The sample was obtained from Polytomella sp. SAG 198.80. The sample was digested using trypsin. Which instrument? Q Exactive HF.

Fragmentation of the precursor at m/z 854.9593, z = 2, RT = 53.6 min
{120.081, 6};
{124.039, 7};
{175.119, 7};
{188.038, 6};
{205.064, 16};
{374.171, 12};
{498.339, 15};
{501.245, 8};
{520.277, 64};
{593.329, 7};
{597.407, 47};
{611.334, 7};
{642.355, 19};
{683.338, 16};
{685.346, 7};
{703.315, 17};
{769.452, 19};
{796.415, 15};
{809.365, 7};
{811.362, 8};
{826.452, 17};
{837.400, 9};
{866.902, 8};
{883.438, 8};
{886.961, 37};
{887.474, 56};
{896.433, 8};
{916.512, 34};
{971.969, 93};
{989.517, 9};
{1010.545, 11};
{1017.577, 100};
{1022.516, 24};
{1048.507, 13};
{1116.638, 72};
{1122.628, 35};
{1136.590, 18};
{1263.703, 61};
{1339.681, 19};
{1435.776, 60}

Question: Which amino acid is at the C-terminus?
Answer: That is arginine (R).

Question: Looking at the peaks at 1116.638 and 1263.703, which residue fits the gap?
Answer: The observed gap, 147.065, agrees with the residue mass of phenylalanine (F), 147.068.

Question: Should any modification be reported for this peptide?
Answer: Yes, the peptide is modified: carbamidomethylation on C2.

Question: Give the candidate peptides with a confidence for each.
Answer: IC(cam)TAFVTFGDVPIIR
Confidence: high, 99%

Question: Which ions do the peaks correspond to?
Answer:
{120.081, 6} imm. F;
{124.039, 7} ?;
{175.119, 7} y1;
{188.038, 6} ?;
{205.064, 16} ?;
{374.171, 12} ?;
{498.339, 15} y4;
{501.245, 8} ?;
{520.277, 64} ?;
{593.329, 7} ?;
{597.407, 47} y5;
{611.334, 7} ?;
{642.355, 19} ?;
{683.338, 16} ?;
{685.346, 7} ?;
{703.315, 17} ?;
{769.452, 19} y7;
{796.415, 15} ?;
{809.365, 7} ?;
{811.362, 8} ?;
{826.452, 17} ?;
{837.400, 9} ?;
{866.902, 8} ?;
{883.438, 8} ?;
{886.961, 37} ?;
{887.474, 56} ?;
{896.433, 8} ?;
{916.512, 34} y8;
{971.969, 93} ?;
{989.517, 9} ?;
{1010.545, 11} ?;
{1017.577, 100} y9;
{1022.516, 24} ?;
{1048.507, 13} ?;
{1116.638, 72} y10;
{1122.628, 35} ?;
{1136.590, 18} ?;
{1263.703, 61} y11;
{1339.681, 19} ?;
{1435.776, 60} y13

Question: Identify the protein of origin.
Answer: Uncharacterized protein (PPAR00522_LOCUS1545, A0A7S0UQ57, Polytomella parva), residues 178 to 192.

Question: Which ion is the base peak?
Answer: You are looking at y9 at m/z 1017.577, which corresponds to the last 9 residues (TFGDVPIIR), charge 1+.

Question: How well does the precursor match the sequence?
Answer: A theoretical m/z of 854.9582 puts the error at +1.3 ppm.